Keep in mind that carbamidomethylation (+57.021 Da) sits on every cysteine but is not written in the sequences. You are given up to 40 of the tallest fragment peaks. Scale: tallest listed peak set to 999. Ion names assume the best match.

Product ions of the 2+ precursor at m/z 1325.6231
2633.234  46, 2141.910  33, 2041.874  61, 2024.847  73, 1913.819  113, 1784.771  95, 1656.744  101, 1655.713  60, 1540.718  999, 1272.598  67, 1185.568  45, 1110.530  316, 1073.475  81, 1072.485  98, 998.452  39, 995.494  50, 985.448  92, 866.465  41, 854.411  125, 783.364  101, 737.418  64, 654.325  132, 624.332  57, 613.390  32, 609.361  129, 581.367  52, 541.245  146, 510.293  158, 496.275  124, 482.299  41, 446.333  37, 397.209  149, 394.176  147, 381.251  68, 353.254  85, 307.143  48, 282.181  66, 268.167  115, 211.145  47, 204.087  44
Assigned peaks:
307.143: y2 +CK
394.176: y3 +S
541.245: y4 +F
654.325: y5 +L
783.364: y6 +E
854.411: y7 +A
985.448: y8 +M
1072.485: y9 +S
1185.568: y10 +L
1272.598: y11 +S
1540.718: y14 +PGN
1784.771: y16 +ED
1913.819: y17 +E
2041.874: y18 +Q
211.145: b2 +LP
282.181: b3 +A
381.251: b4 +V
510.293: b5 +E
609.361: b6 +V
737.418: b7 +Q
866.465: b8 +E
995.494: b9 +E
1110.530: b10 +D
2024.847: y18-NH3
353.254: a4
482.299: a5
581.367: a6
268.167: PAV internal
397.209: PAVE internal
496.275: PAVEV internal
624.332: PAVEVQ internal
Candidates: {"LPAVEVQEEDPGNSLSMAELFSCK": "99%"}
Modifications: only the fixed ones
Mass error: +0.5 ppm
Share of listed intensity explained: 89%
Bonds covered: 19 of 23
Protein match: Peroxiredoxin-5 (prdx5, Q502C8)
Organism: Danio rerio
Order not shown by the fragments: L1-P2, P11-N13, C23-K24

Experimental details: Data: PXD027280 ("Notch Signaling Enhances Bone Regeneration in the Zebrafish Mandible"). Sample origin: Danio rerio. Experimental condition: material: regenerating mandible tissue. Proteins were proteolysed with trypsin. Acquisition instrument: Q Exactive HF. Multiply charged fragments may be listed at their singly charged m/z, since the data were charge-deconvoluted.